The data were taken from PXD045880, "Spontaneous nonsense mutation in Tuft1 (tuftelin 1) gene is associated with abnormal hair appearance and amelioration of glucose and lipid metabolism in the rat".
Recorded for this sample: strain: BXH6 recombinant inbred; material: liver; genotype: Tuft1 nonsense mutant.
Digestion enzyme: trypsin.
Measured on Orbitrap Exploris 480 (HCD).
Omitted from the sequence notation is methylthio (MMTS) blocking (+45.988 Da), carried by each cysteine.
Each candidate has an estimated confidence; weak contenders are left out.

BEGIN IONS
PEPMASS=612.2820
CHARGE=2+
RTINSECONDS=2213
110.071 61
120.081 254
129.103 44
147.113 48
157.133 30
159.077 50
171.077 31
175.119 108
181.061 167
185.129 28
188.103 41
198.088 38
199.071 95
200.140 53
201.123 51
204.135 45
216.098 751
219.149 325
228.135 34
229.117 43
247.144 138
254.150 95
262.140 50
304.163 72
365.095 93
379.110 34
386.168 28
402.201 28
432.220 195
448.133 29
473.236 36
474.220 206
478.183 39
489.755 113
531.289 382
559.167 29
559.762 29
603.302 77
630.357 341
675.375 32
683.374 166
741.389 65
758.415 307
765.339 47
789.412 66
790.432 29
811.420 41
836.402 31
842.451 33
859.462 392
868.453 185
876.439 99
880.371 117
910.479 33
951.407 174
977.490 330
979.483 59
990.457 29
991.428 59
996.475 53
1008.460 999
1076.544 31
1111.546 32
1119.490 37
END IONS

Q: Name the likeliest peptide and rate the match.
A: SQCTQVVQER
P(correct): 0.99
Also possible: -

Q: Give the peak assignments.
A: 175.12 y1+ | 188.10 a2+ | 198.09 b2-H2O+ | 199.07 b2-NH3+ | 200.14 internal QV-CO | 216.10 b2+ | 228.14 internal QV | 304.16 y2+ | 365.10 b3+ | 379.11 internal QCT | 432.22 y3+ | 448.13 b4-H2O+ | 531.29 y4+ | 559.76 y9-H2O++ | 630.36 y5+ | 741.39 y6-NH3+ | 758.42 y6+ | 859.46 y7+ | 990.46 y8-H2O+ | 991.43 y8-NH3+ | 1008.46 y8+ | 1119.49 y9-NH3+

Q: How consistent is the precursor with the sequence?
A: Referenced to the computed m/z of 612.2790, the error is +4.9 ppm.

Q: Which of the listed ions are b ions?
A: b2 and b3.